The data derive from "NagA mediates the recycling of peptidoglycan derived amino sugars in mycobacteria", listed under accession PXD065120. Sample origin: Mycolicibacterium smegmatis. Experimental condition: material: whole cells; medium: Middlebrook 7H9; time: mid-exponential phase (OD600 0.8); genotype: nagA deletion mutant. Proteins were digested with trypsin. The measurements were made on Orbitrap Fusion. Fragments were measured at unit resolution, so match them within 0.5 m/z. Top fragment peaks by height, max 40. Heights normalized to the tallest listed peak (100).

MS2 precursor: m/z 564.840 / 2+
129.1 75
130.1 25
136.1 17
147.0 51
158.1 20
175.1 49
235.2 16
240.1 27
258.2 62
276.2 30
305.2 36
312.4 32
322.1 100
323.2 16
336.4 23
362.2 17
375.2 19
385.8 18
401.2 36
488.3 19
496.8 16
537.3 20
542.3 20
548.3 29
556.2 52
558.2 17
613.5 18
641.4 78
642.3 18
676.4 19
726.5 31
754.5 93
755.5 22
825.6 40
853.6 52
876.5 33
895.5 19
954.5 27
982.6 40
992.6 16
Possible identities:
- RGVGATVLVEK [99%]
Molecular formula: C49H89N15O15
Explained intensity: 49%
Cleavages seen: 5 of 10
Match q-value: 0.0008
Species: Mycolicibacterium smegmatis
Assigned peaks: b8 = 754.5; b7 = 641.4; a1 = 129.1; y2-H2O = 258.2; b9 = 853.6; prec-H2O²⁺ = 556.2; y1 = 147.0; b10 = 982.6; y2 = 276.2; y10-H2O = 954.5; b8 iso1 = 755.5; b6 = 542.3; y3 = 375.2; y4 = 488.3; b7 iso1 = 642.3